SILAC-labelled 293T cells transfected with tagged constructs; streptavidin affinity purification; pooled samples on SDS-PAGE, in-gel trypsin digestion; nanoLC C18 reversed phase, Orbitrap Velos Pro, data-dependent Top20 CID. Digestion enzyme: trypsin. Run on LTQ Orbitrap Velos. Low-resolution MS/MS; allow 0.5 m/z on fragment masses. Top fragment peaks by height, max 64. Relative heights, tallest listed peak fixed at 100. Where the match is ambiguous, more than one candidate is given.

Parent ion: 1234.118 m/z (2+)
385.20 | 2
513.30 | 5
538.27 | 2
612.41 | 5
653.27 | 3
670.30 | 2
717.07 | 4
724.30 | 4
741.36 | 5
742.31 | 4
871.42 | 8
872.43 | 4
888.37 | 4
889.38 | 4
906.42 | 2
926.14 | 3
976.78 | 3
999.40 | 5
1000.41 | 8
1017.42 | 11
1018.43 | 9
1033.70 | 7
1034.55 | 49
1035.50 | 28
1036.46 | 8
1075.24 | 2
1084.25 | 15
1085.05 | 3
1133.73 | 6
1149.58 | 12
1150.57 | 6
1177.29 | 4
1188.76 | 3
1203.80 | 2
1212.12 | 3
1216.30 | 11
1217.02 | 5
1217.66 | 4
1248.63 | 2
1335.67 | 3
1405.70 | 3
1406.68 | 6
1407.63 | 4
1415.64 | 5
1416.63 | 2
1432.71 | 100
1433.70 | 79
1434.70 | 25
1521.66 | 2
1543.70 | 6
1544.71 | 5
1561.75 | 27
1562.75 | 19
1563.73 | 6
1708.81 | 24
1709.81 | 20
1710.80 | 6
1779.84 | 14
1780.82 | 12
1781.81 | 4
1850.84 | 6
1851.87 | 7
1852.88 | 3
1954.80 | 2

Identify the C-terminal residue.
R, arginine.

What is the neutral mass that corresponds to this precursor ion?
The m/z less the proton mass (1.00728), all multiplied by 2, is 2466.221 Da.

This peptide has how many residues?
Residues: 23.

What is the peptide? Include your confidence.
NSVTGGTAAFEPSVDYC[Carbamidomethyl]VVKIPR
Probability: 99%

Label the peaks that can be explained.
y12	1432.71
y8	1034.55
y13	1561.75
y14	1708.81
y14 isotope	1709.81
y13 isotope	1562.75
y20^2	1084.25
y15	1779.84
y15 isotope	1780.82
y9	1149.58
b11-H2O	1017.42
y7	871.42
y16 isotope	1851.87
y13-H2O	1543.70
y16	1850.84
y21^2	1133.73
y9 isotope	1150.57
y5	612.41
y4	513.30
b9-H2O	741.36
b10-H2O	888.37
y22^2	1177.29
y7 isotope	872.43
y12^2	717.07
y16^2	926.14
y11	1335.67
a15	1405.70
b19	1954.80
b10	906.42
b8-H2O	670.30
y10	1248.63

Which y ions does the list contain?
y4, y5, y7, y8, y9, y10, y11, y12, y13, y14, y15, y16, y20, y21 and y22.

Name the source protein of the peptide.
Multifunctional protein CAD (CAD, P27708), residues 720 to 742.

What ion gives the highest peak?
The peak at m/z 1432.71 belongs to y12, i.e. the last 12 residues (PSVDYCVVKIPR), charge 1+.

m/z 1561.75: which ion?
Assignment for m/z 1561.75: y13, i.e. the last 13 residues (EPSVDYCVVKIPR), charge 1+.